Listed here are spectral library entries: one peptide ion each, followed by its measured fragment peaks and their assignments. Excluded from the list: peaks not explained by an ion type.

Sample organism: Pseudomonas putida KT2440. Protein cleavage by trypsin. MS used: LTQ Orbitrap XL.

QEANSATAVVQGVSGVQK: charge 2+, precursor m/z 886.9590
[
[129.1021, 41] = y1-18
[147.1119, 16] = y1
[258.1070, 29] = b2
[513.1901, 18] = b5-17
[518.2896, 48] = y5
[674.3802, 100] = y7
[802.4438, 19] = y8
[877.9541, 71] = parent-18^2
[901.5103, 77] = y9
[1000.5792, 40] = y10
[1071.6088, 47] = y11
[1172.6600, 72] = y12
[1243.7106, 18] = y13
]
Estimated confidence: 99%